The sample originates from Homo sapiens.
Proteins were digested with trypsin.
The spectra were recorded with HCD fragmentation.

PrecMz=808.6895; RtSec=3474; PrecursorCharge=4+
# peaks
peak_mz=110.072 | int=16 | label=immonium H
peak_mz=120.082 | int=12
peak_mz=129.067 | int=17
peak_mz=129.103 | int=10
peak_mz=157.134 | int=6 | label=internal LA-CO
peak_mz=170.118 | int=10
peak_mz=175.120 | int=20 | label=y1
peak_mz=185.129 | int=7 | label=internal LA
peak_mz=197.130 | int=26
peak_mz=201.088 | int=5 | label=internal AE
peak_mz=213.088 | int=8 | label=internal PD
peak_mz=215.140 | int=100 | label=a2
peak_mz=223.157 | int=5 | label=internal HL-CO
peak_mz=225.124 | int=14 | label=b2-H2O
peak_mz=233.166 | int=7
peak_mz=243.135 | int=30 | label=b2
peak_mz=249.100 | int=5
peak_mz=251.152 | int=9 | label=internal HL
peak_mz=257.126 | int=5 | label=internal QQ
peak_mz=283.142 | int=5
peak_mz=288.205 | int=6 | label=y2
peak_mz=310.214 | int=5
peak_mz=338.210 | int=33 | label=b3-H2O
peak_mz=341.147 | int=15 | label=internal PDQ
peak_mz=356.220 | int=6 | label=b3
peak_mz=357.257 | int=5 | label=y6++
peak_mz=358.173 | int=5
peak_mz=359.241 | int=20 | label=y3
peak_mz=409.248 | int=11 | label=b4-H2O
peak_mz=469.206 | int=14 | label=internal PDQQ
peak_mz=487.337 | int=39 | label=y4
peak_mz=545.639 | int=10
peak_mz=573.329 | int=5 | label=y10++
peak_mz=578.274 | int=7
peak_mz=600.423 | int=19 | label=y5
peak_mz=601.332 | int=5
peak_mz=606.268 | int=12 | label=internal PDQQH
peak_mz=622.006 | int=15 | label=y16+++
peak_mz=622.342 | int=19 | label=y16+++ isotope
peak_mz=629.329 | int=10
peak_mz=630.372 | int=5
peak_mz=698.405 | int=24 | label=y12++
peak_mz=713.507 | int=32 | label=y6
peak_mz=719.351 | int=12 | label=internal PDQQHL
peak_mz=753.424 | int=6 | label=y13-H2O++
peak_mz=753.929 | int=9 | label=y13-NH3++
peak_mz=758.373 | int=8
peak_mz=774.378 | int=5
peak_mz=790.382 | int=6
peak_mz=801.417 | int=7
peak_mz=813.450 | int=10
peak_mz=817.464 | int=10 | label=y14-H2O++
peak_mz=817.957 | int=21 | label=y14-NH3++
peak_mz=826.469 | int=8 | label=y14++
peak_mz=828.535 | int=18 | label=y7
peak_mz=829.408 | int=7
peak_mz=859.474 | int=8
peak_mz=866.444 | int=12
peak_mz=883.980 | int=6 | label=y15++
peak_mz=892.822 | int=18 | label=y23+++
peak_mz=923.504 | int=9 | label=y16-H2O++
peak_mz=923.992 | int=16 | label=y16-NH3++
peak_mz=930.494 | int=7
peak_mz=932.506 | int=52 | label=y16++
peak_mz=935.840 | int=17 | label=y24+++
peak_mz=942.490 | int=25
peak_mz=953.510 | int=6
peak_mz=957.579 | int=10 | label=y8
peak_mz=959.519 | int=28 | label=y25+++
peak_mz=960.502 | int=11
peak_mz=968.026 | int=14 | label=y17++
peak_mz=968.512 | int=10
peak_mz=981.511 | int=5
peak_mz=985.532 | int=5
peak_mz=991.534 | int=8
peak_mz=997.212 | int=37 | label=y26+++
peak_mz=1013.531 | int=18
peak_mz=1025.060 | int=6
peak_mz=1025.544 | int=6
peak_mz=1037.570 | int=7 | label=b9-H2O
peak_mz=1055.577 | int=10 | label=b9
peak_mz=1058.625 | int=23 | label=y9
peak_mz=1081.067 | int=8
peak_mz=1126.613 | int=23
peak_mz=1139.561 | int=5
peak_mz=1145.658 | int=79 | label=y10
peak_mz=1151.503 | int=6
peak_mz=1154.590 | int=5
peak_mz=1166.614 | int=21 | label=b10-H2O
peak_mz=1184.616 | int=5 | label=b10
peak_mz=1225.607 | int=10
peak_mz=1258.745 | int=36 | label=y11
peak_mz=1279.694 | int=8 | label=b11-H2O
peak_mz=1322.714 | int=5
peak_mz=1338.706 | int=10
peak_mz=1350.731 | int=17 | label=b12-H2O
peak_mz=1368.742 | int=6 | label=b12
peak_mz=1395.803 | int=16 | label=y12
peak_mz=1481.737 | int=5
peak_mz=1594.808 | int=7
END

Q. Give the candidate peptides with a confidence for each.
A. {"EILAETIREELAPDQQHLSTEDLIKALR": 0.99}

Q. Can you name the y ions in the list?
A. y1, y2, y3, y4, y5, y6, y7, y8, y9, y10, y11, y12, y14, y15, y16, y17, y23, y24, y25 and y26.